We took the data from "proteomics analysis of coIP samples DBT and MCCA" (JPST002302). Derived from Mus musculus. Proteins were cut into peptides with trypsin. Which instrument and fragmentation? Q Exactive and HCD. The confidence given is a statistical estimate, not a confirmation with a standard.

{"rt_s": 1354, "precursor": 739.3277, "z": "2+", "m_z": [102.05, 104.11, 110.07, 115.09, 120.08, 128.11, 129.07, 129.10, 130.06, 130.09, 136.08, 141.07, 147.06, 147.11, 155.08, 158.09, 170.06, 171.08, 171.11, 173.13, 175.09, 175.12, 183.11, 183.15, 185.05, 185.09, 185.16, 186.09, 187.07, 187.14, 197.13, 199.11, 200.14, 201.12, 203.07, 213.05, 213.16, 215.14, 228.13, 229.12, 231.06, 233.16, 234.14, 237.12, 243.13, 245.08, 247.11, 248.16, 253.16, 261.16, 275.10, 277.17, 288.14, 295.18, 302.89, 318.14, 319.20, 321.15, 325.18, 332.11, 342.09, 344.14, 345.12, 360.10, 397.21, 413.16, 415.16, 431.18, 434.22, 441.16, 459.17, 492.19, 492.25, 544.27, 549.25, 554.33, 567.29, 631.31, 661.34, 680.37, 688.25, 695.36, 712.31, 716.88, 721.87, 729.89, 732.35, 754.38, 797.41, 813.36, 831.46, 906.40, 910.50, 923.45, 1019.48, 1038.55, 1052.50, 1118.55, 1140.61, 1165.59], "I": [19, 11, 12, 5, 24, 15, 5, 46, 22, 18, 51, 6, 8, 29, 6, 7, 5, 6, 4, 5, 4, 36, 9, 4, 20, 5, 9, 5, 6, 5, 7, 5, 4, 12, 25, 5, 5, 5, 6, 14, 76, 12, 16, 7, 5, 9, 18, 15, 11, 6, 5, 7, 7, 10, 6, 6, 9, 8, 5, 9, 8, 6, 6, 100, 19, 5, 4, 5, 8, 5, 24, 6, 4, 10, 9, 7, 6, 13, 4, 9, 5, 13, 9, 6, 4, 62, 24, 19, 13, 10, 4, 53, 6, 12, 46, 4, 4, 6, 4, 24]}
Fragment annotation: 147.11 (y1); 234.14 (y2); 397.21 (y3); 544.27 (y4); 631.31 (y5); 732.35 (y6); 906.40 (y7); 1019.48 (y8); 1118.55 (y9); 231.06 (b2); 360.10 (b3); 459.17 (b4); 129.10 (y1-H2O); 130.09 (y1-NH3); 213.05 (b2-H2O); 342.09 (b3-H2O); 441.16 (b4-H2O); 203.07 (a2); 332.11 (a3); 431.18 (a4); 185.16 (internal-VI-CO); 201.12 (internal-EV-CO); 213.16 (internal-VI); 229.12 (internal-EV); 245.08 (internal-DE); 288.14 (internal-IC[Propionamide]); 344.14 (internal-DEV); 102.05 (immonium E); 120.08 (immonium F); 136.08 (immonium Y)
Proposed peptide: DDEVIC[Propionamide]TSFYSK, very likely
Elemental formula: C64H96N14O24S
Calculated monoisotopic mass: 1476.6443 Da
Share of listed intensity explained: 52%
Protein match: Laminin subunit alpha-2 (Lama2, Q60675)
Protein positions: 190-201